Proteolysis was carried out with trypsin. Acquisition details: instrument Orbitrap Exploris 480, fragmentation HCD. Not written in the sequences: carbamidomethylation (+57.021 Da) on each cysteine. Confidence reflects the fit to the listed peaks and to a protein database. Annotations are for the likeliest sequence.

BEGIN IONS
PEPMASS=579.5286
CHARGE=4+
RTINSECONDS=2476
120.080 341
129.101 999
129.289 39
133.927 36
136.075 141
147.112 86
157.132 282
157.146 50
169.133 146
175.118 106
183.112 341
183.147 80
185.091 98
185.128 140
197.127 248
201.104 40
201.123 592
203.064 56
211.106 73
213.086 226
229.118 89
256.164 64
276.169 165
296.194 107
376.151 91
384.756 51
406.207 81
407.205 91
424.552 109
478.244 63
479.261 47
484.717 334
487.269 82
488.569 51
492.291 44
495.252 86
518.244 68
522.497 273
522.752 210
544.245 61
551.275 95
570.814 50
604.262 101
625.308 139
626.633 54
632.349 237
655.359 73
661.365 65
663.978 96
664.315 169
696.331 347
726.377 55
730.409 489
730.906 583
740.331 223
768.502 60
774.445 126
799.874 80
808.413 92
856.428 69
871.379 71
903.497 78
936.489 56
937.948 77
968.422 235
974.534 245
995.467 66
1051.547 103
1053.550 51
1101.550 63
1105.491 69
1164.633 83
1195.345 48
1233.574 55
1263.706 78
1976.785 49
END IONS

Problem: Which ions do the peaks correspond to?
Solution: y1 175.118, y3 407.205, y4 478.244, y5 625.308, y6 740.331, y7 871.379, y8 968.422, y8++ 484.717, y9 1105.491, y10 1233.574, y12+++ 495.252, y13++ 799.874, y14++ 856.428, y15++ 937.948, y16++ 995.467, y16+++ 663.978, y17+++ 696.331, y17++++ 522.497, b2 229.118, b5 604.262, y9-H2O++ 544.245, b2-H2O 211.106, a2 201.123, int PDY 376.151, int LDHI 479.261, F immonium 120.080, Y immonium 136.075, y17++++ iso1 522.752, y16+++ iso1 664.315

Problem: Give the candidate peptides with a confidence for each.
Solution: EVPDYLDHIKHPMDFATMR [very strong, 99%]